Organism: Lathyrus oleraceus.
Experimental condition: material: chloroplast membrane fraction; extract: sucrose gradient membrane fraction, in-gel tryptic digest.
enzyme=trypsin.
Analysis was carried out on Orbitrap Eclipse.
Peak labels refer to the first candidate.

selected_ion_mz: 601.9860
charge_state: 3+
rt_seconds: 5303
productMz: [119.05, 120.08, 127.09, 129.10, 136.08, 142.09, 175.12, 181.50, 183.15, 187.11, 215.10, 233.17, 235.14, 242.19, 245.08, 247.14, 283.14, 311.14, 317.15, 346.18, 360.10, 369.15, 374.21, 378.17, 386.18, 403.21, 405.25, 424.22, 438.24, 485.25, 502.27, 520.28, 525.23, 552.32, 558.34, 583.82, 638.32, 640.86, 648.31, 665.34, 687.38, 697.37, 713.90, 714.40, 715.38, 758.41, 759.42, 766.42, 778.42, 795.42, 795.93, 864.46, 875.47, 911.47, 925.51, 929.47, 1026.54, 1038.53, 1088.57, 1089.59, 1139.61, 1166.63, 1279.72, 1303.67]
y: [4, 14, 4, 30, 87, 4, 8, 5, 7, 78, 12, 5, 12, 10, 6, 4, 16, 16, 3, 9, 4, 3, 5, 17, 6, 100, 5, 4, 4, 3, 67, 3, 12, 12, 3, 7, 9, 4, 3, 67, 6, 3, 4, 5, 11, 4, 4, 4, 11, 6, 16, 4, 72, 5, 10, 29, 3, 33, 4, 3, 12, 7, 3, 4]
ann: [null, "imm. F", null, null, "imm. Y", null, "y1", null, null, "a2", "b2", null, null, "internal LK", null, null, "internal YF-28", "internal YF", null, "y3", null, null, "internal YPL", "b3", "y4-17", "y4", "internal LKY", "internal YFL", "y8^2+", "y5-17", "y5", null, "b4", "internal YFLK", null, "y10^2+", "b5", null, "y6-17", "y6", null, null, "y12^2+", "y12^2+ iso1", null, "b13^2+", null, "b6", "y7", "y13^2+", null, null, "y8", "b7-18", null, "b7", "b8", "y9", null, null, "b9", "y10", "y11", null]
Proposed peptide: DVYFLKYPLYVGGNR
Assignment confidence: 0.99
Mods: none | Molecular formula: C87H126N20O22 | Calculated monoisotopic mass: 1802.9356 Da | Error: +0.3 ppm | Bond coverage: 13 of 14 | Protein match: Cytochrome f (petA, P00155)